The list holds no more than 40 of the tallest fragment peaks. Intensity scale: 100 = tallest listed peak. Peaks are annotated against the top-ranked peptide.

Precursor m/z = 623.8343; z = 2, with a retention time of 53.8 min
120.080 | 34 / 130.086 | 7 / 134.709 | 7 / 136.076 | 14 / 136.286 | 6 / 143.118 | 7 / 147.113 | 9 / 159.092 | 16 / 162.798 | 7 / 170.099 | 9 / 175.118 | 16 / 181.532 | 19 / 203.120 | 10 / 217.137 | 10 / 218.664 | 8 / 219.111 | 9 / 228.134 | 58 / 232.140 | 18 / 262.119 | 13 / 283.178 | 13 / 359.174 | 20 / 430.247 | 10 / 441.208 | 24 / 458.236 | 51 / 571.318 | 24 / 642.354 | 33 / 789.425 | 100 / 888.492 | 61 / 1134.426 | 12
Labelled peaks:
| m/z | ion |
|---|---|
| 789.425 | b8 |
| 888.492 | y8 |
| 228.134 | b3 |
| 120.080 | Imm-F |
| 642.354 | y6 |
| 571.318 | y5 |
| 441.208 | y4-NH3 |
| 359.174 | b4 |
| 232.140 | y2 |
| 175.118 | y1 |
| 219.111 | int. FA |
Peptide: GGLMVFALPEGR 99%
Molecular formula: C56H91N15O15S
Cleavages seen: 7 of 11
Measured neutral mass: 1245.654 Da
Order not fixed by the main ion series: G1-L3, V5-F6, P9-E10

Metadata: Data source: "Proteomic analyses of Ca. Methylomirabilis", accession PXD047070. The material is from Methylomirabilis (SeqCode). The sample: treatment: methane-dependent complete denitrification; method: LC-MS/MS data-dependent acquisition. Digestion of the proteins employed trypsin. The technique used to fragment the peptides was HCD.